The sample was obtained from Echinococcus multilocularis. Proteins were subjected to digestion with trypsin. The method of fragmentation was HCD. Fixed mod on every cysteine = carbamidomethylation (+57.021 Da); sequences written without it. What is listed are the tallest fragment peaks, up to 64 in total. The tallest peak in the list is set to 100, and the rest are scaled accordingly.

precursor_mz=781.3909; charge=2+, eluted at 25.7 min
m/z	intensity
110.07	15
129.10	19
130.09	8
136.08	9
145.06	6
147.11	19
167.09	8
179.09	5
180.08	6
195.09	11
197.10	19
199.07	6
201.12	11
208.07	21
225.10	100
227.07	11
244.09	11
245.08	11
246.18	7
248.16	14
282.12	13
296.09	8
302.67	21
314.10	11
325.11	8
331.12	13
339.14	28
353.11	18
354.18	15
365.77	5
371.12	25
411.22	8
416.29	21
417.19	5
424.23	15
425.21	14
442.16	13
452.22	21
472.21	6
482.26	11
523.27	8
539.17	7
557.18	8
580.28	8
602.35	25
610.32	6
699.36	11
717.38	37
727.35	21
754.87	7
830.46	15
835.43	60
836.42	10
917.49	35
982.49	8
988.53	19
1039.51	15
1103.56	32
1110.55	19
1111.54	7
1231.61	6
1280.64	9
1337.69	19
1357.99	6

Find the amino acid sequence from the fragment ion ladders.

At charge 2+, a precursor m/z of 781.3909 gives a neutral mass of 1560.767 Da.

In the y series, reading runs from the C-terminus and begins at water plus a proton (19.018):
y1 147.11: +128.09 = K
y2 248.16: +101.05 = T
y3 411.22: +163.06 = Y
y4 482.26: +71.04 = A
y5 610.32: +128.06 = Q
y? 835.43: +225.11 = possibly P + Q (order not shown)
y? 982.49: +147.06 = F
y? 1039.51: +57.02 = G
y? 1110.55: +71.04 = A
y? 1280.64: +170.09 = possibly A + V, or G + L/I (order not shown)
Step from the last y ion to MH+: 281.13 = unidentified residues

b series | from N-terminus | start H+ (1.007):
b2 225.10: +224.09 = possibly H + S (order not shown)
b3 282.12: +57.02 = G
b4 339.14: +57.02 = G
b5 452.22: +113.08 = L/I
b6 523.27: +71.05 = A
b7 580.28: +57.01 = G
b8 727.35: +147.07 = F

What the steps support is <224.09>GGLAGF<225.11>QAYTK; they leave the rest open. Leu and Ile weigh the same, so both are written L.

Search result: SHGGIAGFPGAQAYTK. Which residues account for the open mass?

Gap 224.09 -> SH (224.091)
Gap 225.11 -> PGA (225.111)
The whole peptide comes to 1560.768 Da, against 1560.767 measured.

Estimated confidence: 99%
What each peak is:
  110.07 imm H
  129.10 y1-H2O
  130.09 y1-NH3
  136.08 imm Y
  147.11 y1
  167.09 int. HG-CO
  195.09 int. HG
  197.10 a2
  225.10 b2
  248.16 y2
  282.12 b3
  339.14 b4
  354.18 int. PGAQ
  411.22 y3
  424.23 a5
  425.21 int. PGAQA
  452.22 b5
  482.26 y4
  523.27 b6
  580.28 b7
  610.32 y5
  699.36 a8
  727.35 b8
  835.43 y8
  982.49 y9
  1039.51 y10
  1110.55 y11
  1280.64 y13
  1337.69 y14